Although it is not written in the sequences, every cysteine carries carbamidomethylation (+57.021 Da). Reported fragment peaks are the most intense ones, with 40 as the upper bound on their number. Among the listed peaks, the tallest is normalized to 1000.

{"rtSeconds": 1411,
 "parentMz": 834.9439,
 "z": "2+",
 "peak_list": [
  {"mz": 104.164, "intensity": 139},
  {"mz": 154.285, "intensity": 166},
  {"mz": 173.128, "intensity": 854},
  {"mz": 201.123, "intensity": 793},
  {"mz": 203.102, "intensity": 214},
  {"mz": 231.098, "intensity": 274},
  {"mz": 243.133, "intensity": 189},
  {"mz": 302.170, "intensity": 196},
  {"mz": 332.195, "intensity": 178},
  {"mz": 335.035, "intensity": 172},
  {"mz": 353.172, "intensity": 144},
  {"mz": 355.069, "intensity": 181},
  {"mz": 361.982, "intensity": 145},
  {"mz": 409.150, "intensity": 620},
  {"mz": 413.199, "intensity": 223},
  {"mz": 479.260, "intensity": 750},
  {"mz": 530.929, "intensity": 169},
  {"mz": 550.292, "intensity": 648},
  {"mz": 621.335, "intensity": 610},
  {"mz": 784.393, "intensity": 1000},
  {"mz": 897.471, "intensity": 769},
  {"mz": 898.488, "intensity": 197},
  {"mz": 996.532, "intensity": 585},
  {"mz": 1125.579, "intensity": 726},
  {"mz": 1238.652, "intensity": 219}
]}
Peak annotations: {"y3 +QGK": 332.195, "y4 +F": 479.260, "y5 +A": 550.292, "y6 +A": 621.335, "y7 +Y": 784.393, "y8 +L": 897.471, "y9 +V": 996.532, "y10 +E": 1125.579, "y11 +L": 1238.652, "b2 +SI": 201.123, "b3 +T": 302.170, "b4-H2O": 413.199, "a2": 173.128, "internal TE-CO": 203.102, "internal TE": 231.098, "internal EL": 243.133}
Suggested sequence: SITELEVLYAAFQGK
Estimated confidence: 99%
Modified residues: none
Molecular formula: C77H121N17O24
Backbone bonds with an ion: 11 of 14
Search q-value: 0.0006
Stretches of unproven order: S1-I2, Q13-K15

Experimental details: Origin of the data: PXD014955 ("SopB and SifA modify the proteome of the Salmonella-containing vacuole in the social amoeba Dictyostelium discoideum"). The study covers Dictyostelium discoideum and Salmonella enterica subsp. enterica serovar Typhimurium str. 14028S. Vacuole-enriched fractions run on NuPAGE 4-12% gel, each lane cut into 10 slices, reduced, alkylated, in-gel trypsin digestion, C18 desalting; nano-LC (EASY-nLC 1000, 15 cm C18, 30 min gradient) on Q Exactive Plus, DDA top-10 HCD. The peptides result from digestion with trypsin. For these spectra the fragmentation method was HCD.